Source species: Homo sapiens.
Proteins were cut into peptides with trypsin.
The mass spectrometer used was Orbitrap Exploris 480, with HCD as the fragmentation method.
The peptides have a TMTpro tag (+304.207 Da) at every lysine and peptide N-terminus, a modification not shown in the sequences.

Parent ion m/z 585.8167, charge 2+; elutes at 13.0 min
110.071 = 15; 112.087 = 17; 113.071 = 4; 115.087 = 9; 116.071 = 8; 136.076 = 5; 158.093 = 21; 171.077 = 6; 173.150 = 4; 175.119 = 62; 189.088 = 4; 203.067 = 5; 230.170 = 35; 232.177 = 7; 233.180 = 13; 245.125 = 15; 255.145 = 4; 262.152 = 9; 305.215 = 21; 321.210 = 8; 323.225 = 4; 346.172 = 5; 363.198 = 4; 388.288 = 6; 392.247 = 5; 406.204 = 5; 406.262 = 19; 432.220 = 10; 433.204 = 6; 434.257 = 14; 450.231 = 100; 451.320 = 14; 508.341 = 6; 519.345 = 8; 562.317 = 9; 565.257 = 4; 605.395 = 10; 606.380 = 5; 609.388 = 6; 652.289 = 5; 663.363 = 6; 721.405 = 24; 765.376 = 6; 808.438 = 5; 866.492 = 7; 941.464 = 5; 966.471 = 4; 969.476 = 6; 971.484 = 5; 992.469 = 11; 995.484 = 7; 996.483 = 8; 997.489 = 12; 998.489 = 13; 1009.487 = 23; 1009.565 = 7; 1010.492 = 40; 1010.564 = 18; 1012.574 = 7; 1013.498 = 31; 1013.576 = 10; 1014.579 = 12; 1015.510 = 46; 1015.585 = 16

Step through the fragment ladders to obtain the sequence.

With m/z 585.8167 and charge 2+, the precursor has a neutral mass of 1169.619 Da.

y ions, from the C-terminus, starting at water plus a proton (19.018):
y1 175.119: +156.101 = R
y2 262.152: +87.033 = S
y3 363.198: +101.046 = T
y4 450.231: +87.033 = S
y5 565.257: +115.026 = D
y6 652.289: +87.032 = S
y7 765.376: +113.087 = L/I
Step from the last y ion to MH+: 405.25 = T with the terminal +304.21

From the N-terminus, the b series, with one proton (1.007) as its origin:
b1 406.262: +405.255 = T with the terminal +304.21
b2 519.345: +113.083 = L/I
b3 606.380: +87.035 = S
b4 721.405: +115.025 = D
b5 808.438: +87.033 = S
Mass difference, last b ion to MH+ minus H2O: 344.18 = an unread stretch

This spectrum was matched to TISDSTSR, which has a computed mass of 1169.621 Da. The ladders do not distinguish L from I.

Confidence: confident, 99%
Ions assigned:
112.087 → R-NH3 immonium
158.093 → y1-NH3+
175.119 → y1+
245.125 → y2-NH3+
262.152 → y2+
305.215 → tag ion
346.172 → y3-NH3+
363.198 → y3+
406.262 → b1+
432.220 → y4-H2O+
433.204 → y4-NH3+
450.231 → y4+
519.345 → b2+
565.257 → y5+
606.380 → b3+
652.289 → y6+
721.405 → b4+
765.376 → y7+
808.438 → b5+